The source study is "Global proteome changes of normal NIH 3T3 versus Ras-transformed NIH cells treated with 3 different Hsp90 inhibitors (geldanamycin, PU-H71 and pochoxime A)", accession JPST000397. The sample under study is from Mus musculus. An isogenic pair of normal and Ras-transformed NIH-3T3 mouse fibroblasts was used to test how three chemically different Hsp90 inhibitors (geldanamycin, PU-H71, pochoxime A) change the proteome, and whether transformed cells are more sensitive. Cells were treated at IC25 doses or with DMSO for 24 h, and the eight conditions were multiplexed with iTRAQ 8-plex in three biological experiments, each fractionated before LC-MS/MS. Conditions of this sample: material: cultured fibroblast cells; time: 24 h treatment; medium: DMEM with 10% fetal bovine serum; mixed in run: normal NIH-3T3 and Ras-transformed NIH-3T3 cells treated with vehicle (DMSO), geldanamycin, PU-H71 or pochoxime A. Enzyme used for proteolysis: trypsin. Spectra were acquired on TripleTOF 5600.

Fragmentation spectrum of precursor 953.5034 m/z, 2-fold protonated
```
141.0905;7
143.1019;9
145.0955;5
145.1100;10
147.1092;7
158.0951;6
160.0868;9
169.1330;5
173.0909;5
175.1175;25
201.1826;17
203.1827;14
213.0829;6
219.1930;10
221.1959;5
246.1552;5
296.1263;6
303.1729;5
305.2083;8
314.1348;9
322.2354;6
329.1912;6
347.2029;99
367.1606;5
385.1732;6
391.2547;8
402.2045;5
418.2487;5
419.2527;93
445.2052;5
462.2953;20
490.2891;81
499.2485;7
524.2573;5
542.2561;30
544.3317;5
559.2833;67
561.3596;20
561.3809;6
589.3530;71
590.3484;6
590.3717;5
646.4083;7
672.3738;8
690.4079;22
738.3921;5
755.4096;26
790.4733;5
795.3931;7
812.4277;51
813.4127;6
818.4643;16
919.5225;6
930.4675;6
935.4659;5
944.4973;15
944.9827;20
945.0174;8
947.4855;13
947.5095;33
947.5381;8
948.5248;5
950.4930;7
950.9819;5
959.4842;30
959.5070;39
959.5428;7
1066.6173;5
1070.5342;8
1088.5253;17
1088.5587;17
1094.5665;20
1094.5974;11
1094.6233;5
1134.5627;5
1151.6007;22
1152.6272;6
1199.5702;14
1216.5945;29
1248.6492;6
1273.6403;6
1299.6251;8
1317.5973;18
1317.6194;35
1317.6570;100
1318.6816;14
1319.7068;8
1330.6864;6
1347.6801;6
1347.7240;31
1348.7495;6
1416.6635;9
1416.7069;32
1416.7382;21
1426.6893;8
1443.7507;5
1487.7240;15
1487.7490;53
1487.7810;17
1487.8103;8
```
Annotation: y1 +R 175.12, y2 +A 246.16, y3 +T 347.20, y5 +PD 559.28, y7 +PV 755.41, y8 +G 812.43, y9 +F 959.48, y10 +E 1088.53, y11 +Q 1216.59, y12 +T 1317.66, y13 +V 1416.71, y14 +A 1487.75, b1 +[iTRAQ8plex]-N 419.25, b2 +A 490.29, b3 +V 589.35, b4 +T 690.41, b5 +Q 818.46, b6 +E 947.51, b7 +F 1094.57, b8 +G 1151.60, b9 +P 1248.65, b10 +V 1347.72, y1-NH3 158.10, y3-H2O 329.19, y4-NH3 445.21, y5-NH3 542.26, y7-NH3 738.39, y8-NH3 795.39, y10-H2O 1070.53, y11-NH3 1199.57, y12-H2O 1299.63, b6-NH3 930.47, b8-NH3 1134.56, b10-NH3 1330.69, a1 391.25, a2 462.30, a3 561.36, a5 790.47, prec-H2O++ 944.50, prec-NH3++ 944.98, int(TA-CO) 145.10, int(TA) 173.09, int(PDT) 314.13, int(PDTA) 385.17
Sequence: [iTRAQ8plex]-NAVTQEFGPVPDTAR [0.99]
Modifications: an iTRAQ 8-plex tag on the N-terminus | Monoisotopic mass: 1904.9899 Da | Error: +1.2 ppm | Share of listed intensity explained: 69% | Bonds covered: 13 of 14 | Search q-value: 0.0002 | Precursor neutral mass: 1904.992 Da | Order not fixed by the main ion series: P11-D12